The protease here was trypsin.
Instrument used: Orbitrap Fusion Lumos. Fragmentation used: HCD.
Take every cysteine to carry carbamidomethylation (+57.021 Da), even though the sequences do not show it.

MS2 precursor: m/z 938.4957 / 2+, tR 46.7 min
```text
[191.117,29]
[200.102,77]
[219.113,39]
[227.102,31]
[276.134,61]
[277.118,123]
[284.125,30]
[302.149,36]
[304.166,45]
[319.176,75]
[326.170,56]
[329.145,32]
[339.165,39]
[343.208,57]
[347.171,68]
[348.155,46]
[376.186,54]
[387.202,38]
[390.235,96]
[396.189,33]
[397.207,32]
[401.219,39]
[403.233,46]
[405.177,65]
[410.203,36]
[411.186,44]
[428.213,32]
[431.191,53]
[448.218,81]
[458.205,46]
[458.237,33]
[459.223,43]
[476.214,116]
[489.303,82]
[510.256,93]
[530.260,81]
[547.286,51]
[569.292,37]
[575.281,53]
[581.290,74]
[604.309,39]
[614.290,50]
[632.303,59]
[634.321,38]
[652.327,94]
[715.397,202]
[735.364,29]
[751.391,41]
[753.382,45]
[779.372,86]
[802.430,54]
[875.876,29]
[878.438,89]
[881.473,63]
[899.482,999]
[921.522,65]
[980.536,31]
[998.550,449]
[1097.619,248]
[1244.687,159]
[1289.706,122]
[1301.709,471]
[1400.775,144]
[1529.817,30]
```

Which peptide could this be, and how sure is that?
- AGAFEVGFVVPSPEVAATK: 0.99

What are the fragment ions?
191.117 -> internal AF-CO, 200.102 -> b3, 219.113 -> internal AF, 227.102 -> internal PE, 276.134 -> internal GAF, 277.118 -> internal FE, 304.166 -> internal VGF, 319.176 -> a4, 326.170 -> internal PEV, 347.171 -> b4, 348.155 -> internal AFE, 376.186 -> internal FEV, 390.235 -> y4, 397.207 -> internal PEVA, 403.233 -> internal VGFV, 405.177 -> internal GAFE, 411.186 -> internal PSPE, 448.218 -> a5, 458.205 -> b5-H2O, 476.214 -> b5, 489.303 -> y5, 510.256 -> internal PSPEV, 547.286 -> a6, 569.292 -> internal PEVAAT, 575.281 -> b6, 581.290 -> internal PSPEVA, 604.309 -> a7, 614.290 -> b7-H2O, 632.303 -> b7, 715.397 -> y7, 779.372 -> b8, 802.430 -> y8, 878.438 -> b9, 881.473 -> y9-H2O, 899.482 -> y9, 980.536 -> y10-H2O, 998.550 -> y10, 1097.619 -> y11, 1244.687 -> y12, 1301.709 -> y13, 1400.775 -> y14, 1529.817 -> y15

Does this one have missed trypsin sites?
Missed sites: 0.

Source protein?
NADH-ubiquinone oxidoreductase 78 kDa subunit, mitochondrial (CTHT_0005960, G0RYA1, Chaetomium thermophilum), residues 535 to 553.

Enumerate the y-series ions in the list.
y4, y5, y7, y8, y9, y10, y11, y12, y13, y14 and y15.

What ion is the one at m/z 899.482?
The identity of the m/z 899.482 peak is y9: the last 9 residues (PSPEVAATK), charge 1+.